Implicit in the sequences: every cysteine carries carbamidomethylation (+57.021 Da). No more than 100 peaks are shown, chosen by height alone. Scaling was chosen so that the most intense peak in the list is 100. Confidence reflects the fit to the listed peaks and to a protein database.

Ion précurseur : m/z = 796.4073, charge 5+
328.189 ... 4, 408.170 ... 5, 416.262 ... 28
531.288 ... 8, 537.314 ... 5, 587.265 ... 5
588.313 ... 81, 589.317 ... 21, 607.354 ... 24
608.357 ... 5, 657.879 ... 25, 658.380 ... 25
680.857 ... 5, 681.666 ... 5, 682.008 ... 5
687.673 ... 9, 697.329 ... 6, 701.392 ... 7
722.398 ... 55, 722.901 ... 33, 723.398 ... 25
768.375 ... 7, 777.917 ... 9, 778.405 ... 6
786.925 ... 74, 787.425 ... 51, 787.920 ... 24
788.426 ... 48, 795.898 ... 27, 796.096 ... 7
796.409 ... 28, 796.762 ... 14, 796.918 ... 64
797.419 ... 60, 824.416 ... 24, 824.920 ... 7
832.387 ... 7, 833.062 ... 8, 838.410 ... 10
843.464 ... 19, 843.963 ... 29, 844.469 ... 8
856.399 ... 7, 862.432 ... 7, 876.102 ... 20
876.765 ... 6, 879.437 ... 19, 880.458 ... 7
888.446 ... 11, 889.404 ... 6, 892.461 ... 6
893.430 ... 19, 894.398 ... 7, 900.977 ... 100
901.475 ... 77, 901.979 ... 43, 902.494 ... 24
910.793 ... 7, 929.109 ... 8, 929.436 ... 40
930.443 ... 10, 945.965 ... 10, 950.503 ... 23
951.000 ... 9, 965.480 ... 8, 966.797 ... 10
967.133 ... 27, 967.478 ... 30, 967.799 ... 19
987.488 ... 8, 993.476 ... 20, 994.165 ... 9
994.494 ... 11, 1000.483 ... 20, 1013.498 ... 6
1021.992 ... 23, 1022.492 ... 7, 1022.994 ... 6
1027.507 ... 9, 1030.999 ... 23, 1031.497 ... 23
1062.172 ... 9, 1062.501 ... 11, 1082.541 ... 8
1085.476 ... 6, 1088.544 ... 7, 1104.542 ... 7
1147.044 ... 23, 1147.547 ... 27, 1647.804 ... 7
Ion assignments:
328.189 → VDL internal
416.262 → y4
531.288 → y5
588.313 → y6
589.317 → y6 M+1
607.354 → y12(2+)
657.879 → y13(2+)
658.380 → y13(2+) M+1
701.392 → y7
722.398 → y14(2+)
722.901 → y14(2+) M+1
723.398 → y14(2+) M+2
777.917 → y15-18(2+)
778.405 → y15-17(2+)
786.925 → y15(2+)
787.425 → y15(2+) M+1
787.920 → y15(2+) M+2
796.409 → prec(5+)
824.416 → b15(2+)
824.920 → b15(2+) M+1
843.464 → y16(2+)
843.963 → y16(2+) M+1
844.469 → y16(2+) M+2
879.437 → b17-18(2+)
888.446 → b17(2+)
892.461 → y17-17(2+)
894.398 → b9
900.977 → y17(2+)
901.475 → y17(2+) M+1
901.979 → y17(2+) M+2
945.965 → b18(2+)
950.503 → y18(2+)
951.000 → y18(2+) M+1
987.488 → b19-18(2+)
993.476 → b28(3+)
1030.999 → b20-18(2+)
1031.497 → b20-18(2+) M+1
1147.044 → b22(2+)
1147.547 → b22(2+) M+1
1647.804 → b15
Leading candidate: TGTAEM(ox)SSILEERILGADTSVDLEETGRVLSIGDGIAR, probability 90%
Mods: oxidation on M6
Elemental formula: C165H281N47O64S
Mass error: +2.6 ppm
Intensity explained: 60%

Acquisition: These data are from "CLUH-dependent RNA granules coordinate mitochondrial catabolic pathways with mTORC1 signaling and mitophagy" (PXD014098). The biological source of the sample is Mus musculus. Experimental condition: material: primary hepatocytes; genotype: liver-specific Cluh knockout. Proteins were proteolysed with trypsin. How were the spectra acquired? On Q Exactive, using HCD.